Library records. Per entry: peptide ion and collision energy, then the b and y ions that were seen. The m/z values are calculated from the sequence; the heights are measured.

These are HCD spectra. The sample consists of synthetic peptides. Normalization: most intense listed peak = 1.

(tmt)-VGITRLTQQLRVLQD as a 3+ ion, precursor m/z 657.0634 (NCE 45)
(134.045, 0.33)[y1]  (262.103, 0.17)[y2]  (329.239, 0.63)[b1]  (378.750, 0.23)[b5++]
(386.260, 0.93)[b2]  (485.816, 0.19)[b7++]  (499.344, 1.00)[b3]  (549.845, 0.57)[b8++]
(600.392, 0.49)[b4]  (613.875, 0.87)[b9++]  (630.357, 0.20)[y5]  (670.417, 0.40)[b10++]
(743.441, 0.15)[y6]  (820.976, 0.15)[y14++]  (871.500, 0.20)[y7]  (999.558, 0.21)[y8]
(1100.606, 0.36)[y9]  (1213.690, 0.23)[y10]

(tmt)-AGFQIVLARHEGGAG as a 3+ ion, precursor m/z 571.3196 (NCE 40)
(120.081, 0.14)[Imm-F]  (147.076, 0.05)[y2]  (301.207, 0.06)[b1]  (358.229, 0.32)[b2]
(434.225, 0.01)[y9++]  (483.759, 0.01)[y10++]  (505.297, 0.60)[b3]  (527.221, 0.10)[y6]
(593.369, 0.08)[b9++]  (633.356, 1.00)[b4]  (661.898, 0.03)[b10++]  (683.322, 0.05)[y7]
(746.440, 0.30)[b5]  (754.359, 0.22)[y8]  (754.930, 0.02)[b12++]  (783.441, 0.02)[b13++]
(845.508, 0.06)[b6]  (867.443, 0.42)[y9]  (958.592, 0.01)[b7]  (966.512, 0.21)[y10]
(1029.629, 0.01)[b8]  (1079.596, 0.05)[y11]

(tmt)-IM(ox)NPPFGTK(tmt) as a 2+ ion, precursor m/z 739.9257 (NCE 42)
(343.254, 0.77)[b1]  (376.276, 0.52)[y1]  (389.737, 0.10)[y5++]  (438.263, 0.22)[y6++]
(477.323, 0.18)[y2]  (490.290, 0.24)[b2]  (534.345, 0.53)[y3]  (604.333, 0.17)[b3]
(681.413, 0.22)[y4]  (701.385, 0.05)[b4]  (778.466, 0.60)[y5]  (875.519, 1.00)[y6]
(945.507, 0.02)[b6]  (989.562, 0.07)[y7]

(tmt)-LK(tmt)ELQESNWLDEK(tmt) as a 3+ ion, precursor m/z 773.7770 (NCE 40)
(343.254, 0.19)[b1]  (350.760, 0.09)[b2++]  (376.276, 0.65)[y1]  (415.281, 0.67)[b3++]
(471.823, 0.32)[b4++]  (505.318, 1.00)[y2]  (535.852, 0.51)[b5++]  (600.374, 0.60)[b6++]
(620.345, 0.84)[y3]  (643.890, 0.42)[b7++]  (700.911, 0.67)[b8++]  (733.429, 0.63)[y4]
(793.951, 0.08)[b9++]  (829.555, 0.25)[b3]  (850.493, 0.02)[b10++]  (908.006, 0.05)[b11++]
(919.509, 0.22)[y5]  (942.639, 0.13)[b4]  (972.528, 0.02)[b12++]  (989.038, 0.04)[y12++]
(1033.552, 0.09)[y6]  (1070.697, 0.15)[b5]  (1120.584, 0.13)[y7]  (1199.740, 0.12)[b6]
(1249.626, 0.06)[y8]  (1286.772, 0.05)[b7]  (1377.685, 0.02)[y9]  (1400.815, 0.16)[b8]
(1490.769, 0.02)[y10]

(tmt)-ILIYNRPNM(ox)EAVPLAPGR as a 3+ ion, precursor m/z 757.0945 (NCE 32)
(175.119, 0.67)[y1]  (329.193, 0.33)[y3]  (343.254, 1.00)[b1]  (456.338, 0.33)[b2]
(501.819, 0.67)[b6++]  (569.422, 0.33)[b3]  (610.367, 1.00)[y6]  (780.473, 0.33)[y8]
(780.924, 0.33)[b11++]  (830.458, 0.67)[b12++]  (907.473, 0.33)[y16++]  (964.015, 0.67)[y17++]
(971.045, 0.33)[b15++]

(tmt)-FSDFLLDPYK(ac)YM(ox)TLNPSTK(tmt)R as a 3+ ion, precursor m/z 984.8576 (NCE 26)
(175.119, 0.05)[y1]  (377.239, 0.05)[b1]  (409.258, 0.06)[y5++]  (464.271, 0.02)[b2]
(466.280, 0.05)[y6++]  (522.822, 0.01)[y7++]  (573.346, 0.03)[y8++]  (579.298, 0.21)[b3]
(726.366, 0.04)[b4]  (728.395, 0.04)[y10++]  (749.395, 0.03)[b10++]  (813.448, 0.03)[y11++]
(817.509, 0.07)[y5]  (839.450, 0.05)[b5]  (931.552, 0.06)[y6]  (943.506, 1.00)[y13++]
(952.534, 0.07)[b6]  (1001.019, 0.08)[y14++]  (1057.561, 0.04)[y15++]  (1067.561, 0.50)[b7]
(1145.684, 0.02)[y8]  (1187.638, 0.11)[y17++]  (1288.667, 0.01)[y19++]  (1327.677, 0.02)[b9]
(1389.727, 0.02)[b19++]  (1455.783, 0.01)[y10]  (1497.783, 0.02)[b10]

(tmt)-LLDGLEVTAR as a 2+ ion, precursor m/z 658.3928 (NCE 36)
(175.119, 0.40)[y1]  (246.156, 0.06)[y2]  (343.254, 0.38)[b1]  (347.204, 0.04)[y3]
(446.272, 0.29)[y4]  (456.338, 0.16)[b2]  (571.365, 0.63)[b3]  (575.315, 0.05)[y5]
(628.387, 0.20)[b4]  (688.399, 0.03)[y6]  (741.471, 0.25)[b5]  (745.420, 1.00)[y7]
(860.447, 0.23)[y8]  (870.513, 0.63)[b6]  (969.582, 0.17)[b7]  (973.531, 0.38)[y9]
(1070.630, 0.08)[b8]